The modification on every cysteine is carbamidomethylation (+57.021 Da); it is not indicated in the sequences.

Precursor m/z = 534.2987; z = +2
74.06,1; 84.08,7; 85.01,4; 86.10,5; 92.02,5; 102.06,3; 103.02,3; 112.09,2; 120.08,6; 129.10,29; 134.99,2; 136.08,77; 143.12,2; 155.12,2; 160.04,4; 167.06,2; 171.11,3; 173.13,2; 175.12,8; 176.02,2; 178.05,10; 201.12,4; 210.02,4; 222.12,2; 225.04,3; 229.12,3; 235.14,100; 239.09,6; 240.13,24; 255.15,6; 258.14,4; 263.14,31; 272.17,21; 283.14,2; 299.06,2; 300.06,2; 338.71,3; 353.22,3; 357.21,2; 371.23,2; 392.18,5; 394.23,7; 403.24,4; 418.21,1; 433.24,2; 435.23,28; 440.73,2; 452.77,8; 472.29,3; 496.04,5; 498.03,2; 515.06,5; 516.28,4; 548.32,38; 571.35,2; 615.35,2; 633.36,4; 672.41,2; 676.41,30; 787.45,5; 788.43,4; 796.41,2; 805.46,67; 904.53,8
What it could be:
#1 YVEKLYPR (prob. 99%)
Formula: C51H78N12O13
Error: +1.6 ppm
Matched intensity: 80%
Backbone bonds with an ion: 7 of 7
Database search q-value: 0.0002
Measured neutral mass: 1066.583 Da
Identified fragments:
* 235.14 = a2
* 136.08 = Y immonium
* 805.46 = y6
* 548.32 = y4
* 263.14 = b2
* 676.41 = y5
* 435.23 = y3
* 240.13 = internal EK-H2O
* 272.17 = y2
* 904.53 = y7
* 175.12 = y1
* 452.77 = y7++
* 84.08 = K-NH3 immonium
* 394.23 = y6-H2O++
* 255.15 = y2-NH3
* 392.18 = b3
* 86.10 = L/I immonium
* 787.45 = y6-H2O
* 633.36 = b5
* 258.14 = internal EK
* 403.24 = y6++
* 201.12 = internal VE-CO
* 788.43 = y6-NH3
* 338.71 = y5++
* 229.12 = internal VE
* 353.22 = internal EKL-H2O
* 102.06 = E immonium
* 615.35 = b5-H2O
* 371.23 = internal EKL
* 112.09 = R-NH3 immonium
* 357.21 = internal VEK
* 418.21 = y3-NH3

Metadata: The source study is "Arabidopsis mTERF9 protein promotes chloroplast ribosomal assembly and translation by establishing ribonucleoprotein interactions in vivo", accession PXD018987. Sampled organism(s): Arabidopsis thaliana. Proteins were cut into peptides with trypsin. The instrument used was Q Exactive.